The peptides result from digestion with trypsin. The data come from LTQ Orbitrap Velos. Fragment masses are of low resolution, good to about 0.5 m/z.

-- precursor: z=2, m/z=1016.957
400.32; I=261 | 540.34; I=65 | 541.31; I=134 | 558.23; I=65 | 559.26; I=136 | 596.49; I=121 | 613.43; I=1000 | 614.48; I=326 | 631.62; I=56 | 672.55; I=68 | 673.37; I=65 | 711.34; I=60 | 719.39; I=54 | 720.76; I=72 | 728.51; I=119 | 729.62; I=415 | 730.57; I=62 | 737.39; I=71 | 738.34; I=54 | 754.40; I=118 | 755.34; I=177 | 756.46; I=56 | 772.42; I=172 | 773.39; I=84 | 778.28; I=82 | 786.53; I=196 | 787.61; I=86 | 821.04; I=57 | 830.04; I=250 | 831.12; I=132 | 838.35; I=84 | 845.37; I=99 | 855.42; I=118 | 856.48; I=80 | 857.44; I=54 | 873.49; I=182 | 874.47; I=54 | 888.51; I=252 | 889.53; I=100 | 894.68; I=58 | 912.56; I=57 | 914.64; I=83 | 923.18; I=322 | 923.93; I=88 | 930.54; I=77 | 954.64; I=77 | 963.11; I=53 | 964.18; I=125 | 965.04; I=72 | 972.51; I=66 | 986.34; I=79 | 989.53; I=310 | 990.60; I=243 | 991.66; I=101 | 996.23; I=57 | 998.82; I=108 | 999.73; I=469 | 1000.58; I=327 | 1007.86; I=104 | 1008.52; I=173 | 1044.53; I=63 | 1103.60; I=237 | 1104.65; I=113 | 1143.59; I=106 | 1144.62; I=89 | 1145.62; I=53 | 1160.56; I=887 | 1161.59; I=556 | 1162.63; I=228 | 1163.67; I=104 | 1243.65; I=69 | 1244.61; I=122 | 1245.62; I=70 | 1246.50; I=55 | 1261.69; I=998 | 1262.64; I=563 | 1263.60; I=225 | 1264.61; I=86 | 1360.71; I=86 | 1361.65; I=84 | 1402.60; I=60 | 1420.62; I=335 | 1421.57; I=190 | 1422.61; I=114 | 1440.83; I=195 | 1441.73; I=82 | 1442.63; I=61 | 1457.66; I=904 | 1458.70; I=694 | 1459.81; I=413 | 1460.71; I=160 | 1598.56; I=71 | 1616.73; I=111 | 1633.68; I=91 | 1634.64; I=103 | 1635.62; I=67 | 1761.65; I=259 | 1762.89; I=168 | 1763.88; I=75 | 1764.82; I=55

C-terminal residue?
Arginine (R)

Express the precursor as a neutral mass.
2031.899 Da; that is (m/z − 1.00728) times 2.

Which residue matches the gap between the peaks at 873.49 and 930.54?
Difference 57.05, in line with glycine (G) (residue mass 57.02).

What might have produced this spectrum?
GMGESNPVTGNTC[Carbamidomethyl]DNVKPR
Conf.: 99%

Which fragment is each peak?
y3 400.32
b6-H2O 558.23
b6-NH3 559.26
y5-NH3 596.49
y5 613.43
y5 iso1 614.48
y6-NH3 711.34
y6 728.51
y13(2+) 729.62
b8-H2O 754.40
b8-NH3 755.34
b8-NH3 iso1 756.46
b8 772.42
b8 iso1 773.39
y14(2+) 786.53
y15-H2O(2+) 821.04
y15(2+) 830.04
b9-H2O 855.42
b9-H2O iso1 856.48
b9 873.49
b9 iso1 874.47
y7 888.51
y7 iso1 889.53
y16(2+) 894.68
b10-H2O 912.56
y17(2+) 923.18
b10 930.54
y8-NH3 972.51
y8 989.53
y8 iso1 990.60
prec-H2O(2+) 1007.86
b11 1044.53
y9 1103.60
y9 iso1 1104.65
y10-NH3 1143.59
y10-NH3 iso1 1144.62
y10 1160.56
y10 iso1 1161.59
y11-H2O 1243.65
y11-NH3 1244.61
y11-NH3 iso1 1245.62
y11 1261.69
y11 iso1 1262.64
y12 1360.71
y12 iso1 1361.65
b14-H2O 1402.60
b14 1420.62
b14 iso1 1421.57
y13 1457.66
y13 iso1 1458.70
b16-NH3 1616.73
b16 1633.68
b16 iso1 1634.64

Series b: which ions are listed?
b8, b9, b10, b11, b14 and b16.